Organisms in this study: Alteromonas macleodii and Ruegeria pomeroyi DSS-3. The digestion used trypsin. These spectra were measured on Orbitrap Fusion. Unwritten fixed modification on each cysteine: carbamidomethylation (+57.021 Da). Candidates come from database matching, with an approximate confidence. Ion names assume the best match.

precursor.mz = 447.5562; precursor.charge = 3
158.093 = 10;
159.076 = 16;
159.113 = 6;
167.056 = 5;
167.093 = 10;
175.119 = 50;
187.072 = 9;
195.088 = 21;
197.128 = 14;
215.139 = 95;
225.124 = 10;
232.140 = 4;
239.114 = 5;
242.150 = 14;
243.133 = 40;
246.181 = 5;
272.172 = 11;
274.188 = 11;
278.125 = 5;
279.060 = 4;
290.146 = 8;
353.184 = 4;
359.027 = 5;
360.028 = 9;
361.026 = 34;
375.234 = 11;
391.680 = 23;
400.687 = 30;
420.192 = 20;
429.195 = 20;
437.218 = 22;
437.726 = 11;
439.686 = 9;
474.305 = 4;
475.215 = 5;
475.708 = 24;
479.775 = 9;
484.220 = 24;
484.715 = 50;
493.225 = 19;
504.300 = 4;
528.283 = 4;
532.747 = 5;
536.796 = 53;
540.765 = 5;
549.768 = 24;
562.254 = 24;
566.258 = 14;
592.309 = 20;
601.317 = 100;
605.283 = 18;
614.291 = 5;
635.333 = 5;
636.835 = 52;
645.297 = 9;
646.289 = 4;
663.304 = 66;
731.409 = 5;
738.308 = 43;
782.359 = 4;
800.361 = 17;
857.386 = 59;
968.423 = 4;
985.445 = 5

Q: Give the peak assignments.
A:
  175.119 y1
  232.140 y2
  562.254 y5
  663.304 y6
  800.361 y7
  400.687 y7++
  857.386 y8
  429.195 y8++
  985.445 y9
  493.225 y9++
  549.768 y10++
  614.291 y11++
  243.133 b2
  158.093 y1-NH3
  645.297 y6-H2O
  782.359 y7-H2O
  391.680 y7-H2O++
  420.192 y8-H2O++
  968.423 y9-NH3
  484.220 y9-H2O++
  484.715 y9-NH3++
  540.765 y10-H2O++
  605.283 y11-H2O++
  225.124 b2-H2O
  215.139 a2
  167.093 int(GH-CO)
  195.088 int(GH)
  239.114 int(HT)
  242.150 int(IQ)

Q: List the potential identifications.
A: LEIQGHTDSQGR
Probability: 99%

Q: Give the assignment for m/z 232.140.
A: It is y2 at m/z 232.140: the last 2 residues (GR), charge 1+.